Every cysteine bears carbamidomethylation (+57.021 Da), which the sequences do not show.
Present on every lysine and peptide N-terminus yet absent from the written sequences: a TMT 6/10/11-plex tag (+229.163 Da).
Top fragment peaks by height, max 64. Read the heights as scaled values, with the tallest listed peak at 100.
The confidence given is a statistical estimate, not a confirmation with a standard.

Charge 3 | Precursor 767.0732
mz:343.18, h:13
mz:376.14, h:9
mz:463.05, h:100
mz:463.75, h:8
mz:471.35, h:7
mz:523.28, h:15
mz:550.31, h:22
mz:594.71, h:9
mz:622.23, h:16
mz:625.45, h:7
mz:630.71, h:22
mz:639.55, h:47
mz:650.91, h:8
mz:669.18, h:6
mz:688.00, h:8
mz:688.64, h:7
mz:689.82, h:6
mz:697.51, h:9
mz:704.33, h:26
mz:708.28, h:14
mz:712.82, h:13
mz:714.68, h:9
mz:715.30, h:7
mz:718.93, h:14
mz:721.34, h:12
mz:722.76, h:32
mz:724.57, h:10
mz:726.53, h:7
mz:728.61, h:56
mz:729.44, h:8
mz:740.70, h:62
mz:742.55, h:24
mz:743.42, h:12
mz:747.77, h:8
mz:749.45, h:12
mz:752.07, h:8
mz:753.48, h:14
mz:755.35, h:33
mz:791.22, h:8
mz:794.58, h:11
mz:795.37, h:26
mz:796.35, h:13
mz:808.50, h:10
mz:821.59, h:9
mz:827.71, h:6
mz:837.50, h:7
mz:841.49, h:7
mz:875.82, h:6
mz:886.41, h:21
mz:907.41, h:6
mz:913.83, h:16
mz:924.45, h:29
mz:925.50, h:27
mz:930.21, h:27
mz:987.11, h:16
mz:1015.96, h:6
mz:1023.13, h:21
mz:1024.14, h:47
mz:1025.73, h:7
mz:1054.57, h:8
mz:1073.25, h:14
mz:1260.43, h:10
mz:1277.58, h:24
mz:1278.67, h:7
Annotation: y10(2+) or b10-H3PO4(2+) 639.55, y11(2+) 722.76, y7 924.45, y16-H3PO4(2+) 930.21, b11-H3PO4(2+) 704.33, y6 795.37, y10 1277.58, b5 742.55, y3 550.31, y14(2+) or y15-H3PO4(2+) 886.41, y5 708.28, b1 343.18, b5 M+1 743.42, y13-H3PO4(2+) 808.50, y1 376.14, b13-H3PO4(2+) 791.22, y10 M+1 1278.67, b6-H2O 837.50, y7-NH3 907.41
Assignment: ISVGRLS[Phospho]PQQESSASSK
Certainty: fairly confident, 90%
PTMs: phosphorylation on S7
Formula: C88[13C]8H166N25[15N]2O35P
Precursor error: -0.4 ppm
Cleavages seen: 9 of 16
Taxon: Homo sapiens
Precursor neutral mass: 2298.198 Da
Residues whose order the peaks leave open: S2-R5, P8-Q10, S13-A14

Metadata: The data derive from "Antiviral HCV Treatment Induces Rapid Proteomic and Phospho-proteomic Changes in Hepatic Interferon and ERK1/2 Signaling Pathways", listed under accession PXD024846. Sample: Homo sapiens. The sample: material: liver biopsy; clinical group: chronic hepatitis C virus infection; treatment: before and after direct-acting antiviral therapy mixed in TMT plex. Acquired on Orbitrap Fusion. Fragment m/z values are accurate only to about 0.5.